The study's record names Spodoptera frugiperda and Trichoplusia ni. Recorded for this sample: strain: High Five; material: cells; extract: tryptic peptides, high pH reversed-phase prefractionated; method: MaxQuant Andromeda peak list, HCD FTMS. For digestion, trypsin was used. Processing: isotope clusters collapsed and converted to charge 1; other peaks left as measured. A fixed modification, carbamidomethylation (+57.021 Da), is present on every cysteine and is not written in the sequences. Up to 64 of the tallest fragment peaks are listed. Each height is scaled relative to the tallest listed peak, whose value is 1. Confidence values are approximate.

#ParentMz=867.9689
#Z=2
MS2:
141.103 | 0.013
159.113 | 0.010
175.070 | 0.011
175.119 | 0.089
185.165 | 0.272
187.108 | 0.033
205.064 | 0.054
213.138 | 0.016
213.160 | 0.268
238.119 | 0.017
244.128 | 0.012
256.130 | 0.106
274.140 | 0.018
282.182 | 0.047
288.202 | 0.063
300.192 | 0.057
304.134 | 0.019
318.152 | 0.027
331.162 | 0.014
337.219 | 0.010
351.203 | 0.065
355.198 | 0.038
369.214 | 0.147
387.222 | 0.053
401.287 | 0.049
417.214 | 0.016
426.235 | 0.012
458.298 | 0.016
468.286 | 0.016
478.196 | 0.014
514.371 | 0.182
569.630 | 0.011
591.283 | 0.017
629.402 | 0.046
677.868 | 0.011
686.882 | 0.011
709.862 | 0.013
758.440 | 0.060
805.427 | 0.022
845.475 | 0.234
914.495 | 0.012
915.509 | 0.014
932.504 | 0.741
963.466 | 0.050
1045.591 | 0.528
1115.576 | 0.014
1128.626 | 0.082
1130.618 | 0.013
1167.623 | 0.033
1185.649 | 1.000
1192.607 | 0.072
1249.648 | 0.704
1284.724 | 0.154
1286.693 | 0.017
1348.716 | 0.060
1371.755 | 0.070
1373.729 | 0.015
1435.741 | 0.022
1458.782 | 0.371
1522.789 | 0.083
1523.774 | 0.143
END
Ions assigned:
y1	175.12
y2	288.20
y3	401.29
y4	514.37
y5	629.40
y6	758.44
y7	845.48
y8	932.50
y9	1045.59
y11	1249.65
y12	1348.72
y13	1435.74
y14	1522.79
b2	213.16
b3	300.19
b4	387.22
y8-H2O	914.50
y10-CH4SO	1128.63
y11-CH4SO	1185.65
y12-CH4SO	1284.72
y13-CH4SO	1371.76
y13-NH3^2	709.86
y14-CH4SO	1458.78
b3-H2O	282.18
b4-H2O	369.21
b5-H2O	468.29
a2	185.17
int VS-CO	159.11
int SS	175.07
int VS	187.11
int GM[Oxidation]	205.06
int SVG	244.13
int VSS-H2O	256.13
int VSS	274.14
int VGM[Oxidation]	304.13
int SSVG	331.16
Candidate peptides:
1. IVSSVGM[Oxidation]LSSEDLLLR, 99%
Modified residues: oxidation on M7
Chemical formula: C74H131N19O26S
Error: -0.1 ppm
Explained intensity: 89%
Bond coverage: 13 of 15
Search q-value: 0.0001
From protein: Cystathionine beta-synthase (LOC113504890, A0A7E5WSQ6)
Taxon: Trichoplusia ni
Neutral mass: 1733.923 Da